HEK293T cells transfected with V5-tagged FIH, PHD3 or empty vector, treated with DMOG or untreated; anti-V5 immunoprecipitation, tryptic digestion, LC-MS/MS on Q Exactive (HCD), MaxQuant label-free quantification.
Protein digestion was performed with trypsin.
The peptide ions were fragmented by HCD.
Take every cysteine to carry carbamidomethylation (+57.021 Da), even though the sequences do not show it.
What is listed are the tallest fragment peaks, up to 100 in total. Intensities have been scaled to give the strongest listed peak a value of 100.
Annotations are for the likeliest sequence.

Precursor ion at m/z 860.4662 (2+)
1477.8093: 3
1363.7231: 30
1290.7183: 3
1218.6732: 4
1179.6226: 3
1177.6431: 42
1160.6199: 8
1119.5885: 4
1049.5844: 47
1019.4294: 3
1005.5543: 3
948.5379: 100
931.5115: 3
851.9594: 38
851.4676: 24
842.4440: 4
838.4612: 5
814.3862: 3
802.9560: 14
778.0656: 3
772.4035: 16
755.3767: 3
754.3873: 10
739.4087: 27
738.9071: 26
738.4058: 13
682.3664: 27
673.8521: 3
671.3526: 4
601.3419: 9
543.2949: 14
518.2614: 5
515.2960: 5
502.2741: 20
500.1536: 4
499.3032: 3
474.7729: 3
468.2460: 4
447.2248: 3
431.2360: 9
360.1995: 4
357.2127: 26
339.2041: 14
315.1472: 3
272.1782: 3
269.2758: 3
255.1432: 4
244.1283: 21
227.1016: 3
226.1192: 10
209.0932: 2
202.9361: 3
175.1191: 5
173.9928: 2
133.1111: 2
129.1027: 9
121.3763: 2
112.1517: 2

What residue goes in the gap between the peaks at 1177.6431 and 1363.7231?
The spacing of 186.0800 matches tryptophan (W), whose residue mass is 186.0793.

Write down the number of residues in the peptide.
15 amino acid residues.

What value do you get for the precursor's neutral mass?
With 1.00728 as the proton mass, (m/z − 1.00728) × 2 = 1718.918 Da.

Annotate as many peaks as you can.
175.1191: y1, 226.1192: b2-H2O, 227.1016: b2-NH3, 244.1283: b2, 315.1472: int(WQ), 339.2041: b3-H2O, 357.2127: b3, 360.1995: y3, 431.2360: y4, 474.7729: y9(2+), 502.2741: y5, 515.2960: a4, 543.2949: b4, 601.3419: y6, 671.3526: b5, 673.8521: y12-NH3(2+), 682.3664: y12(2+), 738.4058: y7, 738.9071: y13(2+), 739.4087: y13(2+) iso1, 754.3873: b6-H2O, 755.3767: b6-NH3, 772.4035: b6, 802.9560: y14(2+), 851.9594: precursor-NH3(2+), 931.5115: y9-NH3, 948.5379: y9, 1049.5844: y10, 1119.5885: b9, 1160.6199: y11-NH3, 1177.6431: y11, 1218.6732: b10, 1363.7231: y12

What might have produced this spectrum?
DKLWQTPLHVAAANR
Certainty: high

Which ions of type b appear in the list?
b2, b3, b4, b5, b6, b9 and b10.

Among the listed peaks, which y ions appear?
y1, y3, y4, y5, y6, y7, y9, y10, y11, y12, y13 and y14.

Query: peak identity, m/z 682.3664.
The identity of the m/z 682.3664 peak is y12(2+): the last 12 residues (WQTPLHVAAANR), charge 2+.

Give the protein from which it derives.
Serine/threonine-protein phosphatase 6 regulatory ankyrin repeat subunit C (ANKRD52, Q8NB46), residues 104 to 118.